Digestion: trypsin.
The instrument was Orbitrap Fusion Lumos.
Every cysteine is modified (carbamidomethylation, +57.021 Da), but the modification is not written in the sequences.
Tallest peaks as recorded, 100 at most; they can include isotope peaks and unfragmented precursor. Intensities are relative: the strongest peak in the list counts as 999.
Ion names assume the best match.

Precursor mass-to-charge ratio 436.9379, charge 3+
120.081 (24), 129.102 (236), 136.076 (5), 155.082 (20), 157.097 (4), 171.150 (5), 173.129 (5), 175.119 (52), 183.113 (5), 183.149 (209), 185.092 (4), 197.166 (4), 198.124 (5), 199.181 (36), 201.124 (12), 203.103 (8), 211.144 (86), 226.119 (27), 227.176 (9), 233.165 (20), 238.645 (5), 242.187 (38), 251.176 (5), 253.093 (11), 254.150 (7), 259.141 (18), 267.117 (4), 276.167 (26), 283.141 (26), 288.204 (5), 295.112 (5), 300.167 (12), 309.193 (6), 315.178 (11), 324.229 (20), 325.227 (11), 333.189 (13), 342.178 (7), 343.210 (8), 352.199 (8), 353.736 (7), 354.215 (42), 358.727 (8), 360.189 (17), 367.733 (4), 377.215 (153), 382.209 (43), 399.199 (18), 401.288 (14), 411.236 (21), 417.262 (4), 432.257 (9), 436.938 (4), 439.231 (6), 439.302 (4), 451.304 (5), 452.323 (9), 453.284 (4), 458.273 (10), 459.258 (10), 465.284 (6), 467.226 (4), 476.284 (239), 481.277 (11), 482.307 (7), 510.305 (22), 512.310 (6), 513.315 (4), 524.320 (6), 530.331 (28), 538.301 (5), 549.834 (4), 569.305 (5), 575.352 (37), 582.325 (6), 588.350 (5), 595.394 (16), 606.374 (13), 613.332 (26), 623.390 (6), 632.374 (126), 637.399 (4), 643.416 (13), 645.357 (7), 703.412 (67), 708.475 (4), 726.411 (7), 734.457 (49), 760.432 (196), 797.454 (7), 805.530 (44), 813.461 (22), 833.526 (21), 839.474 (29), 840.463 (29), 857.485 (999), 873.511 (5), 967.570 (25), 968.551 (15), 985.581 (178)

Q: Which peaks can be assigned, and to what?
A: 175.119 y1 +R, 276.167 y2 +T, 377.215 y3 +T, 476.284 y4 +V, 238.645 y4++, 575.352 y5 +V, 632.374 y6 +G, 703.412 y7 +A, 760.432 y8 +G, 857.485 y9 +P, 985.581 y10 +K, 549.834 y11++ +I, 606.374 y12++ +I, 211.144 b2 +PI, 324.229 b3 +I, 452.323 b4 +K, 734.457 b8, 367.733 b8++, 833.526 b9 +V, 417.262 b9++, 259.141 y2-NH3, 360.189 y3-NH3, 458.273 y4-H2O, 459.258 y4-NH3, 839.474 y9-H2O, 840.463 y9-NH3, 967.570 y10-H2O, 968.551 y10-NH3, 358.727 b8-H2O++, 183.149 a2, 805.530 a9, 436.938 p+++, 129.102 internal GV-CO, 155.082 internal PG, 157.097 internal GV, 173.129 internal VT-CO, 183.113 internal VT-H2O, 185.092 internal TT-H2O, 199.181 internal II-CO, 201.124 internal VT, 203.103 internal TT, 226.119 internal PGA, 227.176 internal II, 242.187 internal IK, 283.141 internal PGAG, 354.215 internal KPGA, 382.209 internal PGAGV, 481.277 internal PGAGVV

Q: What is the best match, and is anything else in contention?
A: PIIKPGAGVVTTR - high, 99%

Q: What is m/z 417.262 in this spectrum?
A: The ion b9++ accounts for m/z 417.262: the first 9 residues (PIIKPGAGV), charge 2+.

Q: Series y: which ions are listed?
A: y1, y2, y3, y4, y5, y6, y7, y8, y9, y10, y11 and y12.

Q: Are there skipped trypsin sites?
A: No missed cleavages.

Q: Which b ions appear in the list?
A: b2, b3, b4, b8 and b9.